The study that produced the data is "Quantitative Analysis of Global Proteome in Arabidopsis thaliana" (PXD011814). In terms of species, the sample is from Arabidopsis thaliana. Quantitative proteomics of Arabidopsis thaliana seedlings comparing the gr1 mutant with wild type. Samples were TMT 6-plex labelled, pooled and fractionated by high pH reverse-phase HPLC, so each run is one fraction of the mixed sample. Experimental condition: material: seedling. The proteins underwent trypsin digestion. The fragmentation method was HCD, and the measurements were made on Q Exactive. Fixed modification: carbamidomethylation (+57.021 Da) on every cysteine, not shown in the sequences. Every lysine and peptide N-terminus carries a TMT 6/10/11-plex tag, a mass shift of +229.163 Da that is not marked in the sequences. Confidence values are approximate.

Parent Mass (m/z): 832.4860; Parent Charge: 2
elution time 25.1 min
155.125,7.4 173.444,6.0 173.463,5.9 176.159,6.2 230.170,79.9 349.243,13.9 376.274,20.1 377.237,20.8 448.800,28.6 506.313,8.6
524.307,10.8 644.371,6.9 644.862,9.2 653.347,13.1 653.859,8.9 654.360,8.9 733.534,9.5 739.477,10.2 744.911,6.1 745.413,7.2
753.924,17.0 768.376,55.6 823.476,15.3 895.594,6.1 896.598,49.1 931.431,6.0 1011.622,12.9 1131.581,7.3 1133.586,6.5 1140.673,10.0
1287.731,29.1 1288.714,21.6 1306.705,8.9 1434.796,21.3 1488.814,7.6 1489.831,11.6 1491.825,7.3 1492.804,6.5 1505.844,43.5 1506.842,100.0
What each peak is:
- 376.274: y1
- 733.534: y2
- 896.598: y3
- 1011.622: y4
- 506.313: y4++
- 1140.673: y5
- 1287.731: y6
- 644.371: y6++
- 377.237: b1
- 524.307: b2
- 653.347: b3
- 768.376: b4
- 931.431: b5
- 1288.714: b6
- 644.862: b6++
- 349.243: a1
- 823.476: p-H2O++
- 230.170: tag ion
Possible peptides: {"FFEDYKK": 0.99}
Mods: only the fixed ones | Calculated mass: 1662.9590 Da | Error: -0.9 ppm | Intensity explained: 54% | Bond coverage: 6 of 6 | Precursor neutral mass: 1662.957 Da | Order not fixed by the main ion series: none